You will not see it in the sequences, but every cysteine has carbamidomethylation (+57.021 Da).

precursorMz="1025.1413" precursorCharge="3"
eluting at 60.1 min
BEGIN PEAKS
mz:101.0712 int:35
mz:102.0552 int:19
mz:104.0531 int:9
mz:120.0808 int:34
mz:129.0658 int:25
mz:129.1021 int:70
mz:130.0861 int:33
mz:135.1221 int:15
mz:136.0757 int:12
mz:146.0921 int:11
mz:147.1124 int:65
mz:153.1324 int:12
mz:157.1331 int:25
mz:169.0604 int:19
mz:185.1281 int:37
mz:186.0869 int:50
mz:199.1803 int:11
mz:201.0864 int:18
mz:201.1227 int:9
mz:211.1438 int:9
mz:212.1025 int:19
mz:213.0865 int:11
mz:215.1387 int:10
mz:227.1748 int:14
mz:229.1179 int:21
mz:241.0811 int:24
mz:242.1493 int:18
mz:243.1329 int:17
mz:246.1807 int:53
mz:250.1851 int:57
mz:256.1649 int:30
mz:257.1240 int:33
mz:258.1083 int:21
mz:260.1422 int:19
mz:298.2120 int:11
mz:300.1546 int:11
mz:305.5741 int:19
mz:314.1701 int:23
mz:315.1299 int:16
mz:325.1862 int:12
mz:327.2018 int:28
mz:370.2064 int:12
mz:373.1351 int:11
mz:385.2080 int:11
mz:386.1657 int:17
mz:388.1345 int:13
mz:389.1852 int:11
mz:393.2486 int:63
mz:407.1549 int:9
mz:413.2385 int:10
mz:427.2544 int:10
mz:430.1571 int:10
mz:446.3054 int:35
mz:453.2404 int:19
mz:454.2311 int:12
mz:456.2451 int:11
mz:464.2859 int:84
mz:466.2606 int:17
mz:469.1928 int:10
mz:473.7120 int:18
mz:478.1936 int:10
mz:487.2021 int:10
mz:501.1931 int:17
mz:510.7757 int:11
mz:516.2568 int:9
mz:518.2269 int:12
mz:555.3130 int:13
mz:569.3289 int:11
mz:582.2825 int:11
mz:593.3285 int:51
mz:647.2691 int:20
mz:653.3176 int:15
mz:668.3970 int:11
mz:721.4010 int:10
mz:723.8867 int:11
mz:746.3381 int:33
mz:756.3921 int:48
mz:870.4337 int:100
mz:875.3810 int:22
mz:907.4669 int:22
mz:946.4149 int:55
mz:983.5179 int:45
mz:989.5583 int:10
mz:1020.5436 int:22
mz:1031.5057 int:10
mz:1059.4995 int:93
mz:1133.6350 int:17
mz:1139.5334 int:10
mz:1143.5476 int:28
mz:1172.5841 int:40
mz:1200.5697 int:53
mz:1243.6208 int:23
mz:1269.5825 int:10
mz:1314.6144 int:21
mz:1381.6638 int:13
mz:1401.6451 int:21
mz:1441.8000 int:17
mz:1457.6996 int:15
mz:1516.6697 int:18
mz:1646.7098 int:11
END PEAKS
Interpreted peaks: 147.1124 -> y1+ +K, 246.1807 -> y2+ +V, 393.2486 -> y3+ +F, 464.2859 -> y4+ +A, 593.3285 -> y5+ +E, 756.3921 -> y6+ +Y, 870.4337 -> y7+ +N, 983.5179 -> y8+ +I, 1143.5476 -> y9+ +C, 1200.5697 -> y10+ +G, 1314.6144 -> y11+ +N, 1401.6451 -> y12+ +S, 1516.6697 -> y13+ +D, 260.1422 -> b2+ +MK, 389.1852 -> b3+ +E, 518.2269 -> b4+ +E, 647.2691 -> b5+ +E, 746.3381 -> b6+ +V, 875.3810 -> b7+ +E, 946.4149 -> b8+ +A, 473.7120 -> b8++, 1059.4995 -> b9+ +L, 1172.5841 -> b10+ +L, 1243.6208 -> b11+ +A, 129.1021 -> y1-H2O+, 130.0861 -> y1-NH3+, 1269.5825 -> y23-H2O++, 315.1299 -> b5-H2O++, 1031.5057 -> a9+, 129.0658 -> int AG, 157.1331 -> int AL-CO, 185.1281 -> int AL, 186.0869 -> int GQ, 199.1803 -> int LL-CO, 201.0864 -> int EA, 201.1227 -> int EV-CO, 227.1748 -> int LL, 229.1179 -> int EV, 242.1493 -> int LAG, 257.1240 -> int AGQ, 258.1083 -> int QE, 298.2120 -> int ALL, 300.1546 -> int VEA, 314.1701 -> int EAL, 370.2064 -> int LAGQ, 373.1351 -> int QED, 386.1657 -> int AGQE, 388.1345 -> int EEE, 407.1549 -> int NYE, 413.2385 -> int VEAL, 427.2544 -> int EALL, 430.1571 -> int GQED, 478.1936 -> int NYEA, 487.2021 -> int EEEV, 101.0712 -> imm. Q, 102.0552 -> imm. E, 104.0531 -> imm. M, 120.0808 -> imm. F, 136.0757 -> imm. Y
Match: MKEEEVEALLAGQEDSNGCINYEAFVK (very strong, 99%)
Modifications: only the fixed ones
Monoisotopic mass: 3072.4056 Da
Precursor mass error: -1.2 ppm
Bonds covered: 23 of 26
From protein: Myosin light chain 1/3, skeletal muscle isoform (Myl1, P05977)
Residues: 157-183
Protein's organism: Mus musculus
Order taken from the database: M1-K2, G12-E14

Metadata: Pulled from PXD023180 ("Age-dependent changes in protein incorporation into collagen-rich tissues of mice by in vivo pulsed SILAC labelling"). organism=Mus musculus. Conditions of this sample: treatment: pulsed SILAC heavy lysine diet. Enzyme used for proteolysis: trypsin. Precursor fragmentation: HCD.